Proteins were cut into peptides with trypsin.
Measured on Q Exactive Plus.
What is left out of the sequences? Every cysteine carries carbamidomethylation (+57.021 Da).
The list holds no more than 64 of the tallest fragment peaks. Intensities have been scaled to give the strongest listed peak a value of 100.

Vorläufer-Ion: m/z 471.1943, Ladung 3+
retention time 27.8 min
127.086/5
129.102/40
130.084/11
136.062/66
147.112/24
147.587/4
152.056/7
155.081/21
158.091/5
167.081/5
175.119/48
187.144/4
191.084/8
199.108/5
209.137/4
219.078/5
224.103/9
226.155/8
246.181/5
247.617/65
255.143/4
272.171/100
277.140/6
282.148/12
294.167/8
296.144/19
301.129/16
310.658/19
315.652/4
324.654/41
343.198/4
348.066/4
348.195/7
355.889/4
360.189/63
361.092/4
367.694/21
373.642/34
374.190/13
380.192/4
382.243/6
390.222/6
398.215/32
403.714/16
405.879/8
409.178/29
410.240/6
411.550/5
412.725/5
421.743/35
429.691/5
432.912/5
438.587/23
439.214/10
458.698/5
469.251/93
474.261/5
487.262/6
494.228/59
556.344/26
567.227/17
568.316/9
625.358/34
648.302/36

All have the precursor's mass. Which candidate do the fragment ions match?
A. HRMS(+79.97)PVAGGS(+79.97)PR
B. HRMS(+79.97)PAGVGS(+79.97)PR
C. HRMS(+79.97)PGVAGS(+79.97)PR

C
Matched ions (b and y): 5 for A, 5 for B and 7 for C.

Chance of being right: 99%
Annotated peaks: y2 at 272.171 | y5-H3PO4 at 469.251 | b4-H3PO4^2 at 247.617 | b4-H3PO4 at 494.228 | y1 at 175.119 | b6-H3PO4^2 at 324.654 | b6-H3PO4 at 648.302 | b6^2 at 373.642 | y4-H3PO4 at 398.215 | PG internal at 155.081 | b5-H3PO4^2 at 296.144 | y5 at 567.227 | b7-H3PO4^2 at 374.190 | y6-H3PO4 at 568.316 | b2 at 294.167 | b2-NH3 at 277.140 | b8^2 at 458.698 | PG-CO internal at 127.086 | y1-NH3 at 158.091 | y2-NH3 at 255.143 | b2^2 at 147.587